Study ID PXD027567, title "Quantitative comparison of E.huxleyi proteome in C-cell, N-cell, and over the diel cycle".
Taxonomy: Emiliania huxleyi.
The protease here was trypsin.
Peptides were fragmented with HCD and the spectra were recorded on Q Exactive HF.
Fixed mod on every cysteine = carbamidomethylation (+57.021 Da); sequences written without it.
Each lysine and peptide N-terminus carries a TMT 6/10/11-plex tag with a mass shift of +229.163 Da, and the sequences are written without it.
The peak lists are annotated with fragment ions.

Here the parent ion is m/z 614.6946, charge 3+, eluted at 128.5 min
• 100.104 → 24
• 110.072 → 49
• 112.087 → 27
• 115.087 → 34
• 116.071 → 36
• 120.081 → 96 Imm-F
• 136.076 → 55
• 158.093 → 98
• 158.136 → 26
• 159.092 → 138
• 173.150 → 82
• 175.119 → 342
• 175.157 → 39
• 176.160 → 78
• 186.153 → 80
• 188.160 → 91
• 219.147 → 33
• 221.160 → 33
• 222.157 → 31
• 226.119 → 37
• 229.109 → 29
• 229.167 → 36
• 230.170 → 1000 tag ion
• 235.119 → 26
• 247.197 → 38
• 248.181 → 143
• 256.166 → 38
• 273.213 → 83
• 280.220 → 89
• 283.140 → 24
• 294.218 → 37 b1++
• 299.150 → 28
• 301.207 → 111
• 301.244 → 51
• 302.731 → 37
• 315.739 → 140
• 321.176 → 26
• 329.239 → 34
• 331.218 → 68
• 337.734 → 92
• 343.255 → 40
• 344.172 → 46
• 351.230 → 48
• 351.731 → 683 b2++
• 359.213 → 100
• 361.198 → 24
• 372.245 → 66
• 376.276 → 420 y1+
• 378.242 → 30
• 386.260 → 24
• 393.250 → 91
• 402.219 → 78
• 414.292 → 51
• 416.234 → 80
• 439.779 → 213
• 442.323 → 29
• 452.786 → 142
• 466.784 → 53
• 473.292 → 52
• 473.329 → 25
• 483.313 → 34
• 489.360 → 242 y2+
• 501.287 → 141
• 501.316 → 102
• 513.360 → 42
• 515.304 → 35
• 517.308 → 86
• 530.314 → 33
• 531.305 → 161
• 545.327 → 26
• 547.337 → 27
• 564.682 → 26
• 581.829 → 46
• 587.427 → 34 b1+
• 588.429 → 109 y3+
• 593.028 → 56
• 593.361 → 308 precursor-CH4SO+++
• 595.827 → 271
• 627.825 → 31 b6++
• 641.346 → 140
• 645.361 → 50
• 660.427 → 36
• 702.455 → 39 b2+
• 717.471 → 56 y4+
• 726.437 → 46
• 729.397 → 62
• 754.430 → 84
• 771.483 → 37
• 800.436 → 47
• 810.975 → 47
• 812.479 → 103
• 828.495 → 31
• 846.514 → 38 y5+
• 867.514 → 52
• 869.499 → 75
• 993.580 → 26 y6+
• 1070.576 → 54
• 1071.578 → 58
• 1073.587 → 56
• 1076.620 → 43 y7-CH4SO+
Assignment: KDM[Oxidation]FEEVLK, probability 99%
Modifications: oxidation on M3
Theoretical neutral mass: 1841.0577 Da
Error: +2.3 ppm
Bond coverage: 8 of 8
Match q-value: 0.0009
Order taken from the database: none
Probably mixed in: GDLVDAIAAR, charge 2, m/z 615.36; its peaks: 175.119: y1+; 402.219: b2+; 501.316: y5+; 515.304: b3+; 729.397: b5+; 800.436: b6+; 828.495: y8+